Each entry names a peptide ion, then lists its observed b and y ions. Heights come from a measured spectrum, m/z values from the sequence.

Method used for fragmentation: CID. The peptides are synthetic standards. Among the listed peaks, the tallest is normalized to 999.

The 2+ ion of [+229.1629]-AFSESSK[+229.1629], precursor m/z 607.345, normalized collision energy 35
• '301.2073': 659 [b(1)]
• '340.1948': 20 [y(4)^2]
• '376.2757': 529 [y(1)]
• '383.7108': 20 [y(5)^2]
• '448.2757': 559 [b(2)]
• '457.2451': 50 [y(6)^2]
• '463.3078': 340 [y(2)]
• '535.3077': 370 [b(3)]
• '550.3398': 999 [y(3)]
• '664.3503': 669 [b(4)]
• '679.3824': 340 [y(4)]
• '751.3824': 280 [b(5)]
• '766.4144': 979 [y(5)]
• '838.4144': 240 [b(6)]
• '913.4828': 959 [y(6)]

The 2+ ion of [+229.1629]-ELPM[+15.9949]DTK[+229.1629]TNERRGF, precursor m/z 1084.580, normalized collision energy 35
• '359.2128': 10 [b(1)]
• '379.2088': 40 [y(3)]
• '472.2969': 100 [b(2)]
• '535.3099': 160 [y(4)]
• '664.3525': 30 [y(5)]
• '669.3780': 140 [y(9)^2]
• '716.3850': 10 [b(4)]
• '778.3954': 30 [y(6)]
• '817.4290': 40 [b(10)^2]
• '831.4120': 659 [b(5)]
• '848.9355': 40 [y(12)^2]
• '879.4431': 10 [y(7)]
• '905.4776': 290 [y(13)^2]
• '932.4597': 10 [b(6)]
• '973.5302': 80 [b(12)^2]
• '1002.0408': 30 [b(13)^2]
• '1337.7487': 999 [y(9)]
• '1390.7653': 10 [b(8)]
• '1452.7756': 10 [y(10)]
• '1504.8081': 10 [b(9)]
• '1633.8507': 60 [b(10)]

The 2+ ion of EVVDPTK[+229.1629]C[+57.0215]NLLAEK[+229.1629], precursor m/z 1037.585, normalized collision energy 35
• '376.2757': 430 [y(1)]
• '505.3183': 460 [y(2)]
• '636.8264': 10 [b(9)^2]
• '689.4395': 999 [y(4)]
• '802.5236': 749 [y(5)]
• '873.9949': 30 [y(11)^2]
• '916.5665': 509 [y(6)]
• '923.5291': 40 [y(12)^2]
• '998.5720': 10 [b(7)]
• '1158.6027': 310 [b(8)]
• '1272.6455': 759 [b(9)]
• '1385.7296': 450 [b(10)]
• '1569.8508': 260 [b(12)]
• '1698.8934': 260 [b(13)]
• '1846.0508': 120 [y(12)]

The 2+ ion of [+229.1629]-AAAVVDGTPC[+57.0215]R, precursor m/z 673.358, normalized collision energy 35
• '301.2073': 80 [b(1)]
• '372.2444': 140 [b(2)]
• '432.2024': 60 [y(3)]
• '443.2816': 160 [b(3)]
• '533.2501': 10 [y(4)]
• '542.3500': 190 [b(4)]
• '590.2715': 959 [y(5)]
• '641.4184': 659 [b(5)]
• '705.2985': 70 [y(6)]
• '756.4453': 999 [b(6)]
• '804.3669': 110 [y(7)]
• '813.4668': 40 [b(7)]
• '903.4353': 80 [y(8)]
• '914.5145': 170 [b(8)]
• '974.4724': 70 [y(9)]
• '1045.5095': 90 [y(10)]
• '1171.5979': 40 [b(10)]